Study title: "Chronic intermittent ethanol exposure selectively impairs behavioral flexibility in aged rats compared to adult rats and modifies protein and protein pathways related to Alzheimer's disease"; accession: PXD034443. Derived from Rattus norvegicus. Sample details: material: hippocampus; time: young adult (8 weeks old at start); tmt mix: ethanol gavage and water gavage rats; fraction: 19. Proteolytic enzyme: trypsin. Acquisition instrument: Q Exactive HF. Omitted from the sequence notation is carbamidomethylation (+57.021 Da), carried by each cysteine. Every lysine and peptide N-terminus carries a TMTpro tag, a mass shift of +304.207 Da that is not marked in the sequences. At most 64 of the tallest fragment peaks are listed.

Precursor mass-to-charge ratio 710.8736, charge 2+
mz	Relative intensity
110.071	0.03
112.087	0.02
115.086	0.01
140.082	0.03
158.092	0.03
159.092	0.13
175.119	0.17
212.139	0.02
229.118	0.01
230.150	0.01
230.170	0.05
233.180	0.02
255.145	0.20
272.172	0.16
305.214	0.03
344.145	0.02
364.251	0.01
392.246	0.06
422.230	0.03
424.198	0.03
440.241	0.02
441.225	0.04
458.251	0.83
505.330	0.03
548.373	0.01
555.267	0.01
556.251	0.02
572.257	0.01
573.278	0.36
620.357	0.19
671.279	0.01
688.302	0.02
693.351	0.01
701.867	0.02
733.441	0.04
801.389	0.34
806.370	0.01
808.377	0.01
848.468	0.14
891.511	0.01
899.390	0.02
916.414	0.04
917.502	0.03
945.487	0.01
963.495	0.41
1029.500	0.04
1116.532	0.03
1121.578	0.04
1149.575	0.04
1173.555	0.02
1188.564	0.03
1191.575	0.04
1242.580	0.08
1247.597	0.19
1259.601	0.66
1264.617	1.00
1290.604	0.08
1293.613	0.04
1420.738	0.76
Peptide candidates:
1. SLDLDDWPR, probability 99%
Mods: only the fixed ones
Intensity explained: 63%
Bond coverage: 8 of 8
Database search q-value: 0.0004
Protein match: Arf-GAP with GTPase, ANK repeat and PH domain-containing protein 2 (Agap2, Q8CGU4)
Protein positions: 979-987
Protein's organism: Rattus norvegicus
Observed mass: 1419.733 Da
Residues the ladder does not order: none
Peak identities: 175.12 = y1; 272.17 = y2; 458.25 = y3; 573.28 = y4; 688.30 = y5; 801.39 = y6; 916.41 = y7; 1029.50 = y8; 392.25 = b1; 505.33 = b2; 620.36 = b3; 733.44 = b4; 848.47 = b5; 963.50 = b6; 1149.58 = b7; 158.09 = y1-NH3; 255.15 = y2-NH3; 440.24 = y3-H2O; 441.23 = y3-NH3; 555.27 = y4-H2O; 556.25 = y4-NH3; 671.28 = y5-NH3; 899.39 = y7-NH3; 945.49 = b6-H2O; 364.25 = a1; 1121.58 = a7; 701.87 = precursor-H2O²⁺; 1420.74 = precursor; 229.12 = internal-LD; 344.15 = internal-DLD; 112.09 = R-NH3 immonium; 159.09 = W immonium; 305.21 = cleaved tag